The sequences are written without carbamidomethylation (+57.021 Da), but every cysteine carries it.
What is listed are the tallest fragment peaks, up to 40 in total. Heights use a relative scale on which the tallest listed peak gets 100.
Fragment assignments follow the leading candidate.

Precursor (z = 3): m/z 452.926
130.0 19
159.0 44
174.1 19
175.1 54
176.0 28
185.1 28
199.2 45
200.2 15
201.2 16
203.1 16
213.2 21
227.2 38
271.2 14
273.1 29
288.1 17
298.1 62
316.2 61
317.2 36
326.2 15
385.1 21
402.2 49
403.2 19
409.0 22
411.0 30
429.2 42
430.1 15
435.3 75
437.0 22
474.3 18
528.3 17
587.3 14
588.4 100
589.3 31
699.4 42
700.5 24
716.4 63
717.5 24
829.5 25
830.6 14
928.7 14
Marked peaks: 159.0 imm W, 175.1 y1 or a2, 185.1 b2-18, 203.1 b2, 271.2 y2-17, 288.1 y2 or a3, 298.1 b3-18, 316.2 b3, 402.2 y3, 403.2 y3 isotope, 429.2 b4, 430.1 b4 isotope, 528.3 b5, 588.4 y4, 589.3 y4 isotope, 716.4 y5, 717.5 y5 isotope, 829.5 y6, 830.6 y6 isotope, 928.7 y7
Putative IDs:
#1 DSLLVIQWNIR	99%
PTMs: none
Formula: C62H101N17O17
Matched intensity: 56%
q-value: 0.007
Source protein: Myosin-7 (MYH7, P12883)
Location: 809-819
Organism: Homo sapiens
Observed mass: 1355.756 Da
Order taken from the database: D1-S2, N9-R11

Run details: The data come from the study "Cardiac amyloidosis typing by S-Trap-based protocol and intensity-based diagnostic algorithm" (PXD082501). organism=Homo sapiens. Sample conditions: material: endomyocardial biopsy, amyloid-rich microdissected area; clinical group: cardiac amyloidosis; extract: S-Trap tryptic digest. Proteins were digested with trypsin. MS instrument: Orbitrap Fusion | fragmentation: HCD. MS2 resolution: low (0.5 m/z tolerance).